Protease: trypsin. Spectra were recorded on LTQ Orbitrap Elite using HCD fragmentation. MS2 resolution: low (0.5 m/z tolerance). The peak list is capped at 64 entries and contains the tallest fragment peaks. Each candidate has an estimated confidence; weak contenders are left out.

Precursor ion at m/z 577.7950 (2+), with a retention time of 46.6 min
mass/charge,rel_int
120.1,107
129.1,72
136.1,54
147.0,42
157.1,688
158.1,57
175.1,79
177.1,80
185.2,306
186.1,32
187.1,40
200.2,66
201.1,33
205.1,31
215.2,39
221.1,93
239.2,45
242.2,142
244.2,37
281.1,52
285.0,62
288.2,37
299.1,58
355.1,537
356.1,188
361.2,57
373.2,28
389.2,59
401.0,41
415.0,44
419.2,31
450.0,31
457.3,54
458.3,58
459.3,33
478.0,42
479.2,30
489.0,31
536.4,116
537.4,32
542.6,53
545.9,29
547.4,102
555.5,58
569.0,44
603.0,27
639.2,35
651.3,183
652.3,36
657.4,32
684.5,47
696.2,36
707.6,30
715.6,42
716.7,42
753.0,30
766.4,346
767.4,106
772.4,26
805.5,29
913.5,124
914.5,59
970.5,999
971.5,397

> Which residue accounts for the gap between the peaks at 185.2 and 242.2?
The peaks are 57.0 apart, matching glycine (G) with residue mass 57.0.

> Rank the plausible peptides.
ALGFDDFTIR (99%)

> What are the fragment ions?
y8 970.5
a2 157.1
y8 iso1 971.5
y6 766.4
b2 185.2
y5 651.3
b3 242.2
y7 913.5
y4 536.4
Imm-F 120.1
y6 iso1 767.4
y1 175.1
y7 iso1 914.5
a4 361.2
y7 2+ 457.3
y2 288.2
y5 iso1 652.3
y4 iso1 537.4